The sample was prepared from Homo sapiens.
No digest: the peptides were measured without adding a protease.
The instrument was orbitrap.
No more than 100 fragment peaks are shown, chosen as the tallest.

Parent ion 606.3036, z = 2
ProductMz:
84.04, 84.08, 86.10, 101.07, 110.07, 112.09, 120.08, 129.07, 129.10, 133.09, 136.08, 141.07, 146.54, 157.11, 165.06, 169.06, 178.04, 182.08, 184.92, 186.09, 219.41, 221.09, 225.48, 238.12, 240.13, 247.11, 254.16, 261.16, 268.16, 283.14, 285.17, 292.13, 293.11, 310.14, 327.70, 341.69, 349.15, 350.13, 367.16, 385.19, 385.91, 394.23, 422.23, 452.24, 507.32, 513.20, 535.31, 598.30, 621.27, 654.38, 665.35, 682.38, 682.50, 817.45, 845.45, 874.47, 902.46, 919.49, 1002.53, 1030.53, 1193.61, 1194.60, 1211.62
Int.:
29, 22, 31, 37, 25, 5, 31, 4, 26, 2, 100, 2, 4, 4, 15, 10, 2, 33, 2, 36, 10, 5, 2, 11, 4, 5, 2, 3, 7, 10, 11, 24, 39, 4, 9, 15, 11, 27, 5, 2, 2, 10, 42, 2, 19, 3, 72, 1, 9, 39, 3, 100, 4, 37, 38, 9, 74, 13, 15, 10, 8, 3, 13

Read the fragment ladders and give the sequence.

Charge 2+ and m/z 606.3036 put the neutral mass of the precursor at 1210.593 Da.

For the y series, read from the C-terminus and start from water plus a proton (19.018):
y1 182.08: +163.06 = Y
y2 310.14: +128.06 = Q
y3 367.16: +57.02 = G
From the last y ion up to MH+: 844.44 = unidentified residues

Stepping through the b ions from the N-terminus, beginning from a proton (1.007):
b2 285.17: +284.16 = maybe Q + R; order not shown
b3 422.23: +137.06 = H
b4 535.31: +113.08 = L/I
b5 682.38: +147.07 = F
b6 845.45: +163.07 = Y
b7 902.46: +57.01 = G
b8 1030.53: +128.07 = Q
Last b -> MH+ - H2O (whole peptide): 163.06 = Y

From these steps alone: <284.16>HLFYGQY. Mass does not tell L from I, so L stands for either.

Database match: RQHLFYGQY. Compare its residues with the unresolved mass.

RQ accounts for the 284.16 gap (calc. 284.160).
Calculated mass 1210.588 Da; observed 1210.593 Da.

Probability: 0.99
Ions assigned:
- 84.04: Imm-Q-NH3
- 86.10: Imm-L/I
- 101.07: Imm-Q
- 110.07: Imm-H
- 112.09: Imm-R-NH3
- 120.08: Imm-F
- 136.08: Imm-Y
- 182.08: y1
- 186.09: int GQ
- 221.09: int YG
- 261.16: int LF
- 268.16: b4++
- 285.17: b2
- 292.13: y2-H2O
- 293.11: y2-NH3
- 310.14: y2
- 341.69: b5++
- 349.15: y3-H2O
- 350.13: y3-NH3
- 367.16: y3
- 394.23: a3
- 422.23: b3
- 507.32: a4
- 513.20: y4-NH3
- 535.31: b4
- 654.38: a5
- 665.35: b5-NH3
- 682.38: b5
- 817.45: a6
- 845.45: b6
- 874.47: a7
- 902.46: b7
- 1002.53: a8
- 1030.53: b8